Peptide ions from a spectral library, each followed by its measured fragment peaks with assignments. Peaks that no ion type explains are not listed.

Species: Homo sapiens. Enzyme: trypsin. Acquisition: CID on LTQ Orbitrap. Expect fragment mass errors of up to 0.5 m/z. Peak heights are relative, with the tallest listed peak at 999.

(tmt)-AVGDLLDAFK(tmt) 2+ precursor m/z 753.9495
273.09 53 a1
301.10 151 b1
372.16 43 a2
376.19 179 y1
377.15 23 y1 iso1
400.19 118 b2
401.14 18 b2 iso1
457.14 35 b3
523.25 127 y2
572.25 721 b4
573.30 71 b4 iso1
594.27 999 y3
595.37 90 y3 iso1
685.33 136 b5
686.30 27 b5 iso1
709.36 223 y4
744.86 97 parent-H2O++
798.40 149 b6
799.58 28 b6 iso1
822.52 164 y5
913.43 848 b7
914.44 214 b7 iso1
935.69 680 y6
984.45 116 b8
985.32 21 b8 iso1
1032.51 30 y7-H2O
1050.61 52 y7
1051.73 26 y7 iso1
1103.59 21 a9
1107.60 252 y8
1108.63 45 y8 iso1
1131.55 92 b9
1132.54 23 b9 iso1
1206.58 170 y9
1207.56 43 y9 iso1
Confidence: 0.99

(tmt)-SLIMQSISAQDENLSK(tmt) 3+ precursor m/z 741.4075
376.27 145 y1
377.30 19 y1 iso1
463.26 358 y2
464.25 54 y2 iso1
492.80 83 b7-H2O++
543.38 51 b3
544.37 14 b3 iso1
545.37 50 b8++
567.35 22 y8++
571.92 87 b9-H2O++
576.34 48 y3
610.70 57 y9++
690.37 62 y4
819.46 37 y5
880.69 999 b14++
889.47 26 b6
924.15 161 b15++
934.48 63 y6
1002.47 123 b7
1003.57 52 b7 iso1
1062.38 32 y7
1063.45 15 y7 iso1
1089.59 32 b8
1090.51 15 b8 iso1
1133.51 22 y8
1160.58 26 b9
1161.57 16 b9 iso1
1203.55 24 y9-NH3
1288.64 20 b10
Confidence: 0.99